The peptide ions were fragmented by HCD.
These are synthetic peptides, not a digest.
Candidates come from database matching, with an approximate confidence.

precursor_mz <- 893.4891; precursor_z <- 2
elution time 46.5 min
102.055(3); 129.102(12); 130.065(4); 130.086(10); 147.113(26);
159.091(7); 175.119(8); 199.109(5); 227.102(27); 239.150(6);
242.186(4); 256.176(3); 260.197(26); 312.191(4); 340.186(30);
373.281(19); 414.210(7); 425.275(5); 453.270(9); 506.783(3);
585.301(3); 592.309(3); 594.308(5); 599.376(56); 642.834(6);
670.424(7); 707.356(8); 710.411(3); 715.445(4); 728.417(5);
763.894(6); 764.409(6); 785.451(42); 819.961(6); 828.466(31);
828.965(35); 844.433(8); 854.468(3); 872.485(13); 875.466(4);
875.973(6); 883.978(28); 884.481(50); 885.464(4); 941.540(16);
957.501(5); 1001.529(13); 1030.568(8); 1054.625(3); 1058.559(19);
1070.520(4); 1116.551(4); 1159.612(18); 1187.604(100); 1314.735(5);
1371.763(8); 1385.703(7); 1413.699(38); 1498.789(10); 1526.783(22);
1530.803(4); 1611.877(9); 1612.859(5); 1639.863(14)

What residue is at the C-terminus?
Lysine, symbol K.

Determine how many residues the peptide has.
15 residues.

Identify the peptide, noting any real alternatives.
* VRSLTLDSWEPELLK [99%]

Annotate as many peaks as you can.
imm E	102.055
y1-H2O+	129.102
y1-NH3+	130.086
y1+	147.113
imm W	159.091
int. EP-CO	199.109
int. EP	227.102
b2-NH3+	239.150
y2-H2O+	242.186
b2+	256.176
y2+	260.197
int. PEL	340.186
y3+	373.281
int. PELL	453.270
b10-H2O++	585.301
b10++	594.308
y5+	599.376
b11++	642.834
b6+	670.424
b12++	707.356
y6-H2O+	710.411
y6+	728.417
b13++	763.894
b7+	785.451
b8-H2O+	854.468
b8+	872.485
precursor-H2O++	884.481
y8+	1001.529
a9+	1030.568
b9+	1058.559
y9+	1116.551
a10+	1159.612
b10+	1187.604
a12+	1385.703
b12+	1413.699
a13+	1498.789
b13+	1526.783
y13+	1530.803
a14+	1611.877
b14+	1639.863

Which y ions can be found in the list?
y1, y2, y3, y5, y6, y8, y9 and y13.

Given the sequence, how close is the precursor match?
By calculation the m/z is 893.4909, which means an error of -2.0 ppm.

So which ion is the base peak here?
At m/z 1187.604 the ion is b10+, which denotes the first 10 residues (VRSLTLDSWE), charge 1+.